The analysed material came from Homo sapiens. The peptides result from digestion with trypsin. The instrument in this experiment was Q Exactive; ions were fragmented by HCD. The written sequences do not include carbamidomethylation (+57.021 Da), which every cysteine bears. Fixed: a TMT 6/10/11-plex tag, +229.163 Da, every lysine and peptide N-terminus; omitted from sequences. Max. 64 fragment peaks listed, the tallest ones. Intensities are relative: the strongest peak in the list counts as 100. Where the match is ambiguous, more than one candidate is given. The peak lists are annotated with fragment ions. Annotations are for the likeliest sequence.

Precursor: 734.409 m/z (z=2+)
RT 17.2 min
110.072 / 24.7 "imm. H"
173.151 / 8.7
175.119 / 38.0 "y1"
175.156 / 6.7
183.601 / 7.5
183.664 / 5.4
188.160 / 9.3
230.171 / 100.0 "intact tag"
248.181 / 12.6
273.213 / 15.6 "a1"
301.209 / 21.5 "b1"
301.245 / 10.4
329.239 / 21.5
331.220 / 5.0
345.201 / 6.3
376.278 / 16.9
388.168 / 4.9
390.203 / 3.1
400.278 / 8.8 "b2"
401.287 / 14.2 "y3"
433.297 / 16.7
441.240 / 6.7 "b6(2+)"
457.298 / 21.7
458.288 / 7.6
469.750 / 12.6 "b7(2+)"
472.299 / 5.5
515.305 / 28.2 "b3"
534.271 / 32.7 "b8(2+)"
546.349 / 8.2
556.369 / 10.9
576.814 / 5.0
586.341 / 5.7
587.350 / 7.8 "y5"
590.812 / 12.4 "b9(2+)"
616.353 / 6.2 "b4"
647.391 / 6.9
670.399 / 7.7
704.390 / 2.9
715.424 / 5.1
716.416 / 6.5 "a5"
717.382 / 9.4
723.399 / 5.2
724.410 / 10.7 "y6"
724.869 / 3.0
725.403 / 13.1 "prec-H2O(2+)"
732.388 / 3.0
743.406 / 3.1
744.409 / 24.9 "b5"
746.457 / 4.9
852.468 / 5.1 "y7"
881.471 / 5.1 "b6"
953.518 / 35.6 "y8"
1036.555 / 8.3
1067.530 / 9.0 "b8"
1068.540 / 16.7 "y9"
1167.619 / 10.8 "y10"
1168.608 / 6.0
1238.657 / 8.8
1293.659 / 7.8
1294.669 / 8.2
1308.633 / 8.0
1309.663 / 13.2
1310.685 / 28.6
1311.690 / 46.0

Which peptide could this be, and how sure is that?
  AVDTQHGEILR	99%

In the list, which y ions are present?
y1, y3, y5, y6, y7, y8, y9 and y10.